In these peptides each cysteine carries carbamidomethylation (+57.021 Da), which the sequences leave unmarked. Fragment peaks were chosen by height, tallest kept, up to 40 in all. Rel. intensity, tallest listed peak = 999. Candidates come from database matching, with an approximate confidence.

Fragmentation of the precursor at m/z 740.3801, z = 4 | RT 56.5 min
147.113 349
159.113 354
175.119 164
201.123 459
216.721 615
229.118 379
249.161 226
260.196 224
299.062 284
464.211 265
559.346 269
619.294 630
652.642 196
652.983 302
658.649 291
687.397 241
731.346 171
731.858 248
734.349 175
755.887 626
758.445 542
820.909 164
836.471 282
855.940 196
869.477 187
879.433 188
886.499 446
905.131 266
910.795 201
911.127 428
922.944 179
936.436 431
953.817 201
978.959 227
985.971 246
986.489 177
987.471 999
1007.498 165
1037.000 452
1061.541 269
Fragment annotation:
147.113,y1
201.123,a2
229.118,b2
260.196,y2
559.346,y5
658.649,b17+++
687.397,y6
734.349,b19+++
758.445,y7
869.477,y8-NH3
879.433,b15++
886.499,y8
910.795,y24+++
911.127,y24+++ M+1
922.944,b16++
953.817,y25+++
978.959,b17-NH3++
987.471,b17++
1007.498,y18++
1037.000,b18++
Sequence: VEELHTHVEAARQEQSEVQAQVAELK
How sure: good, 90%
Other contenders: none
Modified residues: none; Molecular formula: C125H204N38O45; Precursor mass error: +2.4 ppm; Bonds covered: 12 of 25; From protein: Nuclear mitotic apparatus protein 1 (NUMA1, A0ABI0P0E9); Protein positions: 651-676; Organism: Bos taurus; Order not fixed by the main ion series: E3-V8, E9-Q15, V22-E24

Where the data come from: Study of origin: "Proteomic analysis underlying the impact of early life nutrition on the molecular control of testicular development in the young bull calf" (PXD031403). The material is from Bos taurus. Sample details: material: testes parenchyma. Proteolysis was carried out with trypsin. Spectra from Q Exactive, fragmentation method HCD.